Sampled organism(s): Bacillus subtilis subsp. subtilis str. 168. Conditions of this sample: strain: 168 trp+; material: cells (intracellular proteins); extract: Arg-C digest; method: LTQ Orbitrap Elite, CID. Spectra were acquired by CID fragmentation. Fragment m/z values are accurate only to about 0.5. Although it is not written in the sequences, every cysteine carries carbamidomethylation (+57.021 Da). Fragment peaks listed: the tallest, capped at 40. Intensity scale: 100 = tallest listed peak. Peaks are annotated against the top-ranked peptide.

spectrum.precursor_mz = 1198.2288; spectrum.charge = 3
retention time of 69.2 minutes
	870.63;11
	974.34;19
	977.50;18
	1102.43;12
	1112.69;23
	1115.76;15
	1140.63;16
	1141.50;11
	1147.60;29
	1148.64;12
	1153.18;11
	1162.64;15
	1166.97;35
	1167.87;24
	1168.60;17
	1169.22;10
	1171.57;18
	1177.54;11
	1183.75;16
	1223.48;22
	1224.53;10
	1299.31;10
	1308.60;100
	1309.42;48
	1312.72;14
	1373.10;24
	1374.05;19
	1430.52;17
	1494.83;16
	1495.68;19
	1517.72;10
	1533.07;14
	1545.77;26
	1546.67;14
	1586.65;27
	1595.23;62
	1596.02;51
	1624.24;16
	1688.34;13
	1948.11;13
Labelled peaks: 977.50 = y9 | 1147.60 = y11 +GI | 1517.72 = y14 +QEL | 1140.63 = y20²⁺ | 974.34 = b18²⁺ | 1102.43 = b20²⁺ +KQ | 1166.97 = b21²⁺ +E | 1223.48 = b22²⁺ +L | 1308.60 = b24²⁺ +GI | 1373.10 = b25²⁺ +E | 1545.77 = b28²⁺ +DET | 1595.23 = b29²⁺ +V | 1624.24 = b30²⁺ +G | 1430.52 = b26²⁺ or y25-H2O²⁺ | 1148.64 = y11+i
Proposed peptide: SGGAELAQ[Deamidated]RLEAEGYDWIKQELGIEDETVGQEA
Estimated confidence: doubtful, 35%
Lower-ranked matches: SGGAELAQRLEAEGYDWIKQ[Deamidated]ELGIEDETVGQEA, doubtful, 25%; none of these, tentative, 40%
Positional isomers that this scan does not fully resolve.